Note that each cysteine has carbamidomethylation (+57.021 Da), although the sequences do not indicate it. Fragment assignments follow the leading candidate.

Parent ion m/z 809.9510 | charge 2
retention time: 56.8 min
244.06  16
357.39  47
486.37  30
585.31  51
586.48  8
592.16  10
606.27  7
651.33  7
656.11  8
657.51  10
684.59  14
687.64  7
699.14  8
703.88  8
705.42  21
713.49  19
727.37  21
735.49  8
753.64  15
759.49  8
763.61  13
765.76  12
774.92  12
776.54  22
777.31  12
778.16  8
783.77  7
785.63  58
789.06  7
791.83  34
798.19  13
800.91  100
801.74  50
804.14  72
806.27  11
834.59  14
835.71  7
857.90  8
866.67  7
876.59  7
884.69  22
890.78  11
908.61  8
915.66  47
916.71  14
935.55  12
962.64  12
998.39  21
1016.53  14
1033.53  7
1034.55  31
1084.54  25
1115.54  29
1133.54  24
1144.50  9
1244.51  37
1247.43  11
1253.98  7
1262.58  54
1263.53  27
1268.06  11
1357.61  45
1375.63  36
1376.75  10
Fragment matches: prec-H2O++ (800.91), y7 (785.63), b11 (1262.58), y5 (585.31), y3 (357.39), b12-H2O (1357.61), b11-H2O (1244.51), b12 (1375.63), b9 (1034.55), y4 (486.37), b10-H2O (1115.54), b11 M+1 (1263.53), y10 (1084.54), b10 (1133.54), y8 (884.69), y2 (244.06), b9-H2O (1016.53), y6 (684.59), b7 (834.59), b8 (935.55), y11 (1247.43), b12 M+1 (1376.75), b6 (735.49), y5 M+1 (586.48), b7 M+1 (835.71), y8-H2O (866.67)
Possible peptides:
#1 EELYSLVTVVEIPK (99%)
Intensity explained: 56% | Bonds covered: 9 of 13 | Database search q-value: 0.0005 | Order taken from the database: E1-L3, S5-L6, P13-K14

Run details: Proteolysis was carried out with trypsin. Which instrument? LTQ Orbitrap. Fragment m/z values are accurate only to about 0.5.